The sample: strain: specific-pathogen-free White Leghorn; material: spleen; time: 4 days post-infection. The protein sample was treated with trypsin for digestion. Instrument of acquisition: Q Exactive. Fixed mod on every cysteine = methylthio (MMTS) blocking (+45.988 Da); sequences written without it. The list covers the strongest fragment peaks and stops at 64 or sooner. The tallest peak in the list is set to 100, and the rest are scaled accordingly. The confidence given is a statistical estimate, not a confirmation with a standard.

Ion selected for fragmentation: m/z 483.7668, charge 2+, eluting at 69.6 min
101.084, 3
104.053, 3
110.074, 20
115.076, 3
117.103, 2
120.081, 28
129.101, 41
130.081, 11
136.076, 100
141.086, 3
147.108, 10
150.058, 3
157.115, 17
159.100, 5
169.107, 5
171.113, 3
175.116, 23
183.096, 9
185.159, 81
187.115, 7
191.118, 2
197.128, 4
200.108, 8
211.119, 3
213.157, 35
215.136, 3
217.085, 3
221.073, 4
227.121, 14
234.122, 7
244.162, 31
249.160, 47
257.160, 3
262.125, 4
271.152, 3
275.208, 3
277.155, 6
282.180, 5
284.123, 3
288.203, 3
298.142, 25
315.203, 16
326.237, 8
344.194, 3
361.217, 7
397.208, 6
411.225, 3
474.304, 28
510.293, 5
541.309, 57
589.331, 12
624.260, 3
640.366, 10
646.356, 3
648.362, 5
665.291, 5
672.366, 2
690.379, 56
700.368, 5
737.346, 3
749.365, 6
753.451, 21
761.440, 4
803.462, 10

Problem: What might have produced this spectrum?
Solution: YLTDLSVR
How sure: 0.99
Could also be: none

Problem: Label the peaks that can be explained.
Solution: y3 = 361.217, y4 = 474.304, y5 = 589.331, y6 = 690.379, y7 = 803.462, b2 = 277.155, y2-NH3 = 257.160, y3-NH3 = 344.194, y6-H2O = 672.366, a2 = 249.160, immonium Y = 136.076

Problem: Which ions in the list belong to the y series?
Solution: y3, y4, y5, y6 and y7.

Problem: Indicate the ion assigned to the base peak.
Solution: At m/z 136.076 the ion is immonium Y, which denotes the immonium ion of tyrosine.